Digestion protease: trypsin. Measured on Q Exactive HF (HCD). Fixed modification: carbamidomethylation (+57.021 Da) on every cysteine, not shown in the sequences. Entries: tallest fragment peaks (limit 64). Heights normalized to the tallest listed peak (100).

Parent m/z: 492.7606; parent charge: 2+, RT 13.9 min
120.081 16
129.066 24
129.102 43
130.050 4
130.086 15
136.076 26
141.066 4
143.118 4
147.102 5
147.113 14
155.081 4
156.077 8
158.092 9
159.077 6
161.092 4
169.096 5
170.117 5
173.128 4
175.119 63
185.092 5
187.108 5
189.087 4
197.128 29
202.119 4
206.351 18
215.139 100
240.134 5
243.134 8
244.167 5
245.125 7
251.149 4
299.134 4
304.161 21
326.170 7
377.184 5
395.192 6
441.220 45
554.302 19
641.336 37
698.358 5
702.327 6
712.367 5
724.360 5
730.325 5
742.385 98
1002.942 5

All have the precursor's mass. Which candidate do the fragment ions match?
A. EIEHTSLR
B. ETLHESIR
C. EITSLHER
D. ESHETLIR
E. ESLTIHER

EITSLHER, candidate C. Counting the matched b and y ions gives 3 for A, 2 for B, 7 for C, 1 for D and 4 for E.

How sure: confident, 99%
Labelled peaks:
ion	m/z
y1-NH3	158.092
internal TS-CO	161.092
y1	175.119
internal TS	189.087
a2	215.139
b2	243.134
internal LH	251.149
y2	304.161
b3-H2O	326.170
y3	441.220
y4	554.302
y5	641.336
y6	742.385